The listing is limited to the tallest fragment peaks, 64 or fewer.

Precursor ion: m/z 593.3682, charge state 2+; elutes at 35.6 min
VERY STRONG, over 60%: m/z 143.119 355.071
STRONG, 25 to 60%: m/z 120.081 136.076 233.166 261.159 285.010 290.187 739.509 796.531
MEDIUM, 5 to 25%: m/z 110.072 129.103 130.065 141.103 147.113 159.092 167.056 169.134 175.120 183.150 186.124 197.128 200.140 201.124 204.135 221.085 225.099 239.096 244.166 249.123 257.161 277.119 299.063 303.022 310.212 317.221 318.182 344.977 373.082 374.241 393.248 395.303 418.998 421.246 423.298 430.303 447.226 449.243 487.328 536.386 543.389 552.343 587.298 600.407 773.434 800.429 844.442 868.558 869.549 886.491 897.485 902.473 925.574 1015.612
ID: [+57.0215]-IFEPVLLLGK (prob. 35%); or IFE[+57.0215]PVLLLGK (prob. 35%)
The site of the modification is ambiguous.
Interpreted peaks under the best match:
ion	m/z
immonium F	120.081
y1-H2O	129.103
a1	143.119
y1	147.113
y2-H2O	186.124
y2	204.135
a2	290.187
PVL internal	310.212
y3	317.221
b2	318.182
PVLL internal	423.298
y4	430.303
b3	447.226
PVLLL internal	536.386
y5	543.389
y7	739.509
y8	868.558
y9	1015.612

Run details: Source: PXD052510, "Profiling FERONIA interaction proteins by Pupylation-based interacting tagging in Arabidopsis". The analysed material came from Arabidopsis thaliana. Conditions of this sample: strain: Col-0; extract: anti-FLAG immunoprecipitation of pupylated proteins. Digest: trypsin. Run on Orbitrap Fusion Lumos, fragmented with HCD.